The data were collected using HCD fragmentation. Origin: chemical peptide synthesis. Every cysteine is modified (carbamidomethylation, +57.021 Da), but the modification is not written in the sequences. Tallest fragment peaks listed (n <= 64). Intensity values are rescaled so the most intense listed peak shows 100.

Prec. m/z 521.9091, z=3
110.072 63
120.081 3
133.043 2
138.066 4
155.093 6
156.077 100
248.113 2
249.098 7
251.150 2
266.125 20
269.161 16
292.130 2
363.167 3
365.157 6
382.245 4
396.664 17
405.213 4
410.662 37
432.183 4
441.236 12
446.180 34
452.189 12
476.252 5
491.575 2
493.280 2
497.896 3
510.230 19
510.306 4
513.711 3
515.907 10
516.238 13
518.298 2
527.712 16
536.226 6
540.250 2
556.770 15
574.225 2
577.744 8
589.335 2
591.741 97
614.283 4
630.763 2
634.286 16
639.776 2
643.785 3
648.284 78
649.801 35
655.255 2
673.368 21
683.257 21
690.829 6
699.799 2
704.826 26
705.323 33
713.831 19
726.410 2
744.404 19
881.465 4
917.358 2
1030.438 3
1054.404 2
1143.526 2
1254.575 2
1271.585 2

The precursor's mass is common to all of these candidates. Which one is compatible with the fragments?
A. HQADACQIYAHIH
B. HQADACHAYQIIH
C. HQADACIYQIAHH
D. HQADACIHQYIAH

B, which is HQADACHAYQIIH. For the b and y ions, the match counts are 13 for A, 21 for B, 12 for C and 11 for D.

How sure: confident
Labelled peaks:
* 156.077 = y1
* 591.741 = b10(2+)
* 648.284 = b11(2+)
* 110.072 = immonium H
* 410.662 = b7(2+)
* 649.801 = y11(2+)
* 446.180 = b8(2+)
* 705.323 = y12-NH3(2+)
* 704.826 = b12(2+)
* 683.257 = b6
* 673.368 = y5
* 266.125 = b2
* 713.831 = y12(2+)
* 744.404 = y6
* 527.712 = b9(2+)
* 269.161 = y2
* 556.770 = y9(2+)
* 516.238 = precursor-NH3(3+)
* 441.236 = y7(2+)
* 452.189 = b4
* 515.907 = precursor-H2O(3+)
* 249.098 = b2-NH3
* 476.252 = internal AYQI
* 881.465 = y7
* 138.066 = y1-H2O
* 510.306 = y4
* 405.213 = internal YQI
* 382.245 = y3
* 614.283 = y10(2+)
* 363.167 = internal AYQ
* 292.130 = internal YQ
* 248.113 = b2-H2O
* 133.043 = immonium C(cam)
* 639.776 = b11-NH3(2+)
* 493.280 = y4-NH3
* 518.298 = internal YQII
* 251.150 = y2-H2O